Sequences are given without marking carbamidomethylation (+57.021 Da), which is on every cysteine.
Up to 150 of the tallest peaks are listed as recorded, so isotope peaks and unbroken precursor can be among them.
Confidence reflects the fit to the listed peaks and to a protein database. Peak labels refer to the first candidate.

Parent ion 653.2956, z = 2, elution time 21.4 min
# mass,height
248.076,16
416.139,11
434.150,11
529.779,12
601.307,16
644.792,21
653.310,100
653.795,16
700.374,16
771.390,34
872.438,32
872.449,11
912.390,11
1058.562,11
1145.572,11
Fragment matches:
- y7, 771.390
- precursor-NH3^2, 644.792
- y5, 601.307
- y6, 700.374
- y8, 872.449
- b3-H2O, 416.139
- b3, 434.150
- y10, 1145.572
Peptide matches:
1. CSWTAVTHESK (highly likely, 90%)
Molecular formula: C55H84N16O19S
Matched intensity: 40%
Bonds covered: 5 of 10
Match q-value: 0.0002
From protein: Cubilin (Cubn, Q9JLB4)
Protein positions: 2831-2841
Taxon: Mus musculus
Precursor neutral mass: 1304.577 Da

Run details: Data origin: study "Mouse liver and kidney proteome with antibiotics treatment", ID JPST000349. This sample is of Mus musculus origin. Conditions of this sample: material: kidney. Cleaved with trypsin. Measured on TripleTOF 5600.